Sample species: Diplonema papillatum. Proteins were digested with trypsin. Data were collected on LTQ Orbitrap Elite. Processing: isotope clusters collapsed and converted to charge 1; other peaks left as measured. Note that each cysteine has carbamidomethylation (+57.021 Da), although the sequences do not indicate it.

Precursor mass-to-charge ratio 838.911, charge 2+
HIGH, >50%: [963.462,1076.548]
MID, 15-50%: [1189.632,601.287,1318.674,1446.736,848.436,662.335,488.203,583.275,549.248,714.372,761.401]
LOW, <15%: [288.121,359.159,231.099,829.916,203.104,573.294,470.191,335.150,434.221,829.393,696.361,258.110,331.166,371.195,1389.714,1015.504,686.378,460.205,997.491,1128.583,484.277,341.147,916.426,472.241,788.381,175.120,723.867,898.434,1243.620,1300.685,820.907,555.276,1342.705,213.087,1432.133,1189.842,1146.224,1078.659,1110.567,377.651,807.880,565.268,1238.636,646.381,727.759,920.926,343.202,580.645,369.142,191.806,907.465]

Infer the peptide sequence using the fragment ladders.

The precursor sits at m/z 838.911 with charge 2+, so the neutral mass is 1675.807 Da.

Start at 19.018 (water plus a proton) and follow the y series from the C-terminus:
y1 175.120: +156.102 = R
y2 335.150: +160.030 = C(+57.02)
y3 434.221: +99.071 = V
y4 549.248: +115.027 = D
y5 662.335: +113.087 = L/I
y6 761.401: +99.066 = V
y7 848.436: +87.035 = S
y8 963.462: +115.026 = D
y9 1076.548: +113.086 = L/I
y10 1189.632: +113.084 = L/I
y11 1318.674: +129.042 = E
y12 1389.714: +71.040 = A
y13 1446.736: +57.022 = G
MH+ exceeds the last y ion by 230.08, corresponding to possibly E + T (order not shown)

The b series is read from the N-terminus and starts from a proton (1.007):
b2 231.099: +230.092 = possibly E + T, or M + V (order not shown)
b3 288.121: +57.022 = G
b4 359.159: +71.038 = A
b5 488.203: +129.044 = E
b6 601.287: +113.084 = L/I
b7 714.372: +113.085 = L/I
b8 829.393: +115.021 = D
b9 916.426: +87.033 = S
b10 1015.504: +99.078 = V
b11 1128.583: +113.079 = L/I
b12 1243.620: +115.037 = D
Interval from the last b ion to the full peptide (MH+ less H2O): 415.18 = an unassigned stretch

Result: {230.092}GAELLDSVLDVCR, incomplete where a mass is shown. L stands for leucine or isoleucine, which have the same mass.

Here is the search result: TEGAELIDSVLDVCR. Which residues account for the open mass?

230.092 = TE (calculated 230.090)
The peptide's calculated mass is 1675.809 Da.

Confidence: near certain, 99%
Annotated peaks: 175.12 (y1) | 335.15 (y2) | 434.22 (y3) | 549.25 (y4) | 662.34 (y5) | 761.40 (y6) | 848.44 (y7) | 963.46 (y8) | 1076.55 (y9) | 1189.63 (y10) | 1318.67 (y11) | 1389.71 (y12) | 1446.74 (y13) | 723.87 (y13++) | 231.10 (b2) | 288.12 (b3) | 359.16 (b4) | 488.20 (b5) | 601.29 (b6) | 714.37 (b7) | 829.39 (b8) | 916.43 (b9) | 1015.50 (b10) | 1128.58 (b11) | 1243.62 (b12) | 213.09 (b2-H2O) | 341.15 (b4-H2O) | 470.19 (b5-H2O) | 583.28 (b6-H2O) | 696.36 (b7-H2O) | 997.49 (b10-H2O) | 1110.57 (b11-H2O) | 203.10 (a2) | 331.17 (a4) | 460.21 (a5) | 573.29 (a6) | 686.38 (a7) | 829.92 (precursor-H2O++) | 258.11 (int EGA) | 371.20 (int GAEL)